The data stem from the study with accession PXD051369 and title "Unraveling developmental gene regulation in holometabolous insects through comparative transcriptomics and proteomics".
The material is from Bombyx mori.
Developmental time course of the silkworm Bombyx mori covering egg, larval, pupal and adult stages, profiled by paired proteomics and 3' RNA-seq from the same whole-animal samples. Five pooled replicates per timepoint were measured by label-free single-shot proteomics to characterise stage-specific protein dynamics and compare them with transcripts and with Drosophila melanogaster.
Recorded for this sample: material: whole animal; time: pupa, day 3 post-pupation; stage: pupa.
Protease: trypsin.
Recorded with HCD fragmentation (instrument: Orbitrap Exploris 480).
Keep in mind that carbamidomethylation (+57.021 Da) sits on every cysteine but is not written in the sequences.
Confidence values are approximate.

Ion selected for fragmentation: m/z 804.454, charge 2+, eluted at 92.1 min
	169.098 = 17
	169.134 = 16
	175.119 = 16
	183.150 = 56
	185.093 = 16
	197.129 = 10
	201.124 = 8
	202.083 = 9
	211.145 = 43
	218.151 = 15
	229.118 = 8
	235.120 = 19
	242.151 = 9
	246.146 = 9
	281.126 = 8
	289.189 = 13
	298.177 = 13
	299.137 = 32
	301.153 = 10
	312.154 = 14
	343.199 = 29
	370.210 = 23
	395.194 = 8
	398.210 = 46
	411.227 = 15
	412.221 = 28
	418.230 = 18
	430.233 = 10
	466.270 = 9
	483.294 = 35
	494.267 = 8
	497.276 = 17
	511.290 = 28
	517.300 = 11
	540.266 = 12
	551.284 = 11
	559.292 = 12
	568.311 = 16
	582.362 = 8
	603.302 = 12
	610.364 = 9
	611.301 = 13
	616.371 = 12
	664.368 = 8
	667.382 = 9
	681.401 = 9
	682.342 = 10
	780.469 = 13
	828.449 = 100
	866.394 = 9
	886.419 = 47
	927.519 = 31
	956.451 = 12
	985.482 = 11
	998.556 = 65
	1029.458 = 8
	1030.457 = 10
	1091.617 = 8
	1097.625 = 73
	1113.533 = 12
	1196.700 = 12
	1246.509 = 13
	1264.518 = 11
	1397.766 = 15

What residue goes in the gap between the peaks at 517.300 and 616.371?
Delta = 99.071; match: valine (V) (residue mass 99.068).

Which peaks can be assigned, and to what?
169.134 -> int(VP-CO) | 183.150 -> a2 | 185.093 -> int(PS) | 197.129 -> int(VP) | 201.124 -> y2-NH3 | 202.083 -> int(SN) | 211.145 -> b2 | 218.151 -> y2 | 229.118 -> int(VE) | 281.126 -> int(PSN-H2O) | 289.189 -> y3 | 298.177 -> b3 | 299.137 -> int(PSN) | 301.153 -> int(SNV) | 312.154 -> int(VPD) | 395.194 -> b4-NH3 | 411.227 -> int(VPDV) | 412.221 -> b4 | 418.230 -> y4 | 483.294 -> a5 | 494.267 -> b5-NH3 | 497.276 -> int(PSNVV) | 511.290 -> b5 | 517.300 -> y5 | 540.266 -> int(PDVVE) | 568.311 -> int(PSNVVA) | 582.362 -> a6 | 610.364 -> b6 | 616.371 -> y6 | 664.368 -> b7-NH3 | 681.401 -> b7 | 780.469 -> b8 | 828.449 -> y8 | 927.519 -> y9 | 998.556 -> y10 | 1091.617 -> b11 | 1097.625 -> y11 | 1196.700 -> y12 | 1397.766 -> y14

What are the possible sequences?
LPSNVVAVPDVVEAAK
Confidence in the match: near certain, 99%

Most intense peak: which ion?
The identity of the m/z 828.449 peak is y8: the last 8 residues (PDVVEAAK), charge 1+.

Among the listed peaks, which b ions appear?
b2, b3, b4, b5, b6, b7, b8 and b11.

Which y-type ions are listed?
y2, y3, y4, y5, y6, y8, y9, y10, y11, y12 and y14.